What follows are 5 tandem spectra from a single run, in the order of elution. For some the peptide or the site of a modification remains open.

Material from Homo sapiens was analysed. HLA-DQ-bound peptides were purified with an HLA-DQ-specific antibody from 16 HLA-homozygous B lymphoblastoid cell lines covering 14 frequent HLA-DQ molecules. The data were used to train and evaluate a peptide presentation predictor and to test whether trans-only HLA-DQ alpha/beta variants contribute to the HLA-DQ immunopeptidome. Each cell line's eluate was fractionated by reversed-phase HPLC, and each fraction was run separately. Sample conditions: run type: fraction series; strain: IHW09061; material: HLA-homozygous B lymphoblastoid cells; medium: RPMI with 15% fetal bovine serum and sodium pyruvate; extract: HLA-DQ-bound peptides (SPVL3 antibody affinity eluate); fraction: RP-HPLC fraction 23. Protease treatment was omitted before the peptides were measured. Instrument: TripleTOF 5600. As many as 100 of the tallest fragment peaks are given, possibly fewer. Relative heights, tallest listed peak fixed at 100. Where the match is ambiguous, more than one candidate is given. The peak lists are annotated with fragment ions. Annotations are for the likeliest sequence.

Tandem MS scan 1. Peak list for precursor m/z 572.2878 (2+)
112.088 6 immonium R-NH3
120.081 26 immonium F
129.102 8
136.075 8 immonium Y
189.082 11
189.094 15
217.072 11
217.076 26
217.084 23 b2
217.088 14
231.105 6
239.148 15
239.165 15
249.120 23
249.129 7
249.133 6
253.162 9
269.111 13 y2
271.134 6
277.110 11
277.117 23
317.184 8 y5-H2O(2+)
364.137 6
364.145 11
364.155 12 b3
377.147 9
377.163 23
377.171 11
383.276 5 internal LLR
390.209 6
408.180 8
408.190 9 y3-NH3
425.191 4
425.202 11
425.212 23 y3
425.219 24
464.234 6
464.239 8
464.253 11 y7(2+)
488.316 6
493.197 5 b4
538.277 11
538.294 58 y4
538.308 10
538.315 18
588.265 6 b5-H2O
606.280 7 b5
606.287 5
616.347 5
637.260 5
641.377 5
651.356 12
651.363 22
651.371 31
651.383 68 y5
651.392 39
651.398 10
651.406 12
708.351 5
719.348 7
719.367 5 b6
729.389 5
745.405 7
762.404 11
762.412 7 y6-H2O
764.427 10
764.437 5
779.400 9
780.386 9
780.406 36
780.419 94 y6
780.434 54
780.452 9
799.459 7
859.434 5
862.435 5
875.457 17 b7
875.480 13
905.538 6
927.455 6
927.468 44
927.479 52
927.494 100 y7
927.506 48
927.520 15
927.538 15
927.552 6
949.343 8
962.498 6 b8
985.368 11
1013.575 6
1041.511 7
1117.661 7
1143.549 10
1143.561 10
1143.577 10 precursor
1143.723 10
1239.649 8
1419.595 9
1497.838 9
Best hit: SEFELLRSY
Confidence in the match: 98%
Other possibilities: none in contention
Modified residues: none | Chemical formula: C52H78N12O17 | Theoretical neutral mass: 1142.5608 Da | Cleavages seen: 7 of 8 | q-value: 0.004 | Organism: Homo sapiens | Measured neutral mass: 1142.561 Da

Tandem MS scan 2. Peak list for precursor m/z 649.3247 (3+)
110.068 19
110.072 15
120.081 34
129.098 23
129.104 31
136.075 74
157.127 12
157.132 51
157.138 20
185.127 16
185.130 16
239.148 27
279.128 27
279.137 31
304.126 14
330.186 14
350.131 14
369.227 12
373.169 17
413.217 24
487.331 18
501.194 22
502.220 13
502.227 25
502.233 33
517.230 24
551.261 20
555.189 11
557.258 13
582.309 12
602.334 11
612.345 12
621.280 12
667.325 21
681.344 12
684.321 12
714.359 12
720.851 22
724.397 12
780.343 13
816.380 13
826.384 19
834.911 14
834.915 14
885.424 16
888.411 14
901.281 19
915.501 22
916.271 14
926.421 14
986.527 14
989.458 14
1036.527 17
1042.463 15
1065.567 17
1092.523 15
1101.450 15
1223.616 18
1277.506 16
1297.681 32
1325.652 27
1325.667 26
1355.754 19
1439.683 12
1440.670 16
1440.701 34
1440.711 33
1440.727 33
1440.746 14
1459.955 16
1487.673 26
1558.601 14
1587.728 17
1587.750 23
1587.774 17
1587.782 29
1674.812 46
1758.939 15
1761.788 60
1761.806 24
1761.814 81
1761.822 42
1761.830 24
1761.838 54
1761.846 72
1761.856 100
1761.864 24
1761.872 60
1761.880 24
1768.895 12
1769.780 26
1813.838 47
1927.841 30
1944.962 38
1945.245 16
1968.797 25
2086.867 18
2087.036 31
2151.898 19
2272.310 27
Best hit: unidentified
Measured neutral mass: 1944.952 Da

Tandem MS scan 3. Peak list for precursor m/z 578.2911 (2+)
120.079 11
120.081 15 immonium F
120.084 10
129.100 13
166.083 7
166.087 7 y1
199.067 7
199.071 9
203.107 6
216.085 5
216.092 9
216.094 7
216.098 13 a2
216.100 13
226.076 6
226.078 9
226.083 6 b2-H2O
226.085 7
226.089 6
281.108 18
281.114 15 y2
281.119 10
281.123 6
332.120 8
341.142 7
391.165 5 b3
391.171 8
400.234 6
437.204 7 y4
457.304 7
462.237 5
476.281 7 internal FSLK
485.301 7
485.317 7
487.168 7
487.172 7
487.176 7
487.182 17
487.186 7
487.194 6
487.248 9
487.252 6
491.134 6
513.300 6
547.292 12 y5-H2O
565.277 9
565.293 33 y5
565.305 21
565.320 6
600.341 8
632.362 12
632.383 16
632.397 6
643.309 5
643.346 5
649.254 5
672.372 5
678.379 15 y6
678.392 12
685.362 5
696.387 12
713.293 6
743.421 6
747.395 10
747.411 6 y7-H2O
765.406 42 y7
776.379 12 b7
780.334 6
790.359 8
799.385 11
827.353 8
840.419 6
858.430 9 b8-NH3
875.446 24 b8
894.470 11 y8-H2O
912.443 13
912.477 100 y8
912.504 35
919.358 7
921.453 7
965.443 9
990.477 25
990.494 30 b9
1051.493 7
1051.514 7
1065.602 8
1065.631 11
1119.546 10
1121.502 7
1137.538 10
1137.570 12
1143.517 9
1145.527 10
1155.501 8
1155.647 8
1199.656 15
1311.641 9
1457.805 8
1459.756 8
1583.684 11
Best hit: NEFSLKGVDF
Confidence in the match: 99%
Other possibilities: none in contention
Modified residues: none | Chemical formula: C53H78N12O17 | Theoretical neutral mass: 1154.5608 Da | Cleavages seen: 8 of 9 | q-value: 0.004 | Organism: Homo sapiens | Measured neutral mass: 1154.568 Da

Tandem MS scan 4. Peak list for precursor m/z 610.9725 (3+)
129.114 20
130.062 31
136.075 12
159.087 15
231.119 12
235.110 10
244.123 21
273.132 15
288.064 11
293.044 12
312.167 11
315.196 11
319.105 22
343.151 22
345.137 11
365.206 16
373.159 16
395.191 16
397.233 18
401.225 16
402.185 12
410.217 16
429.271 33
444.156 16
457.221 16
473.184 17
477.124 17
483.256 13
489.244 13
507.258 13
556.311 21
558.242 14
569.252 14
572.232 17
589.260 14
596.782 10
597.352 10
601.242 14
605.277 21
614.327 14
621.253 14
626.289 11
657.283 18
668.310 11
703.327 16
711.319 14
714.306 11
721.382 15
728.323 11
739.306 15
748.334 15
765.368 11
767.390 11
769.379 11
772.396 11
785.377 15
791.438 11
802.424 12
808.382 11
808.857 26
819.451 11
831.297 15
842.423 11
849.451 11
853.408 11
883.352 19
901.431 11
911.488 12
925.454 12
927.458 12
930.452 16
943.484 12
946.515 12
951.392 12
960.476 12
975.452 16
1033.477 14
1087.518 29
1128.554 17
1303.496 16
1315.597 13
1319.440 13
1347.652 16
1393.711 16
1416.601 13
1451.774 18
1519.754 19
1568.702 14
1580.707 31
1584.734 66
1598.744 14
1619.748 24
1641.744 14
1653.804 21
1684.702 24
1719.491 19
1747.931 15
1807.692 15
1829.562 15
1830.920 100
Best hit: unknown
Measured neutral mass: 1829.896 Da

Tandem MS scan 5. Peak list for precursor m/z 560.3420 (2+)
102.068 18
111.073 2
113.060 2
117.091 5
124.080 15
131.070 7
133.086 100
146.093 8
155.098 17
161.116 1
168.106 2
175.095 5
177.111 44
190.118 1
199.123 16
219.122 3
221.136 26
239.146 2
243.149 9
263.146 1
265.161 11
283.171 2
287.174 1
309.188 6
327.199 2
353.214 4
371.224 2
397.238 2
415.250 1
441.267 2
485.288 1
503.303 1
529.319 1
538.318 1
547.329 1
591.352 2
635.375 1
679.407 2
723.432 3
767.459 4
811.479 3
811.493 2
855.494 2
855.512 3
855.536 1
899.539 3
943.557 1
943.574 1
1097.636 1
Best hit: not identified
Measured neutral mass: 1118.669 Da